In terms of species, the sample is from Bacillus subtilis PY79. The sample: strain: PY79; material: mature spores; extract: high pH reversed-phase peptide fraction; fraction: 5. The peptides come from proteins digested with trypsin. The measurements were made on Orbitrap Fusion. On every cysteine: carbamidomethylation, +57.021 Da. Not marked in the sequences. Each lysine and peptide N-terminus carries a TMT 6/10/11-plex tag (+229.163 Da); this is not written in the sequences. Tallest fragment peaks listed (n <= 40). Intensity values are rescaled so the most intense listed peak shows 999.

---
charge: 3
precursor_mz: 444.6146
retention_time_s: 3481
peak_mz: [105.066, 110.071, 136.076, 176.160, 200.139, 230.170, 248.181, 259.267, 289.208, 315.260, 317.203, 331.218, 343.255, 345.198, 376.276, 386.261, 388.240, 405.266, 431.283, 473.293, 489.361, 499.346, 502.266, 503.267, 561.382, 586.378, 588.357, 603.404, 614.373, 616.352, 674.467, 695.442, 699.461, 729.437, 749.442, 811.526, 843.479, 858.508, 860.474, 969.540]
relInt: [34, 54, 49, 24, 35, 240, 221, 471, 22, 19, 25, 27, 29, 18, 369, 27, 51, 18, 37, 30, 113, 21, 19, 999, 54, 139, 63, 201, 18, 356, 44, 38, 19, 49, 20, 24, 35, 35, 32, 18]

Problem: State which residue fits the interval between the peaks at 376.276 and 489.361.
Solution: For a gap of 113.085, the match is leucine or isoleucine (L/I), with residue mass 113.084.

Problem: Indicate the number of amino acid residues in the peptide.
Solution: A total of 8 residues.

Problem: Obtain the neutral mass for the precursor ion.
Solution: From (m/z − 1.00728) × 3 we get 1330.822 Da.

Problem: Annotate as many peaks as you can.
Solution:
376.28 y1
489.36 y2
603.40 y3
317.20 b1
388.24 b2
503.27 b3
616.35 b4
729.44 b5
843.48 b6
586.38 y3-NH3
699.46 y4-NH3
289.21 a1
588.36 a4
230.17 cleaved tag

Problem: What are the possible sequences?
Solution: SADLINIK
Assignment confidence: 99%

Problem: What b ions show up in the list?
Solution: b1, b2, b3, b4, b5 and b6.

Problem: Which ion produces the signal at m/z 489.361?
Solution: For m/z 489.361, the assignment is y2: the last 2 residues (IK), charge 1+.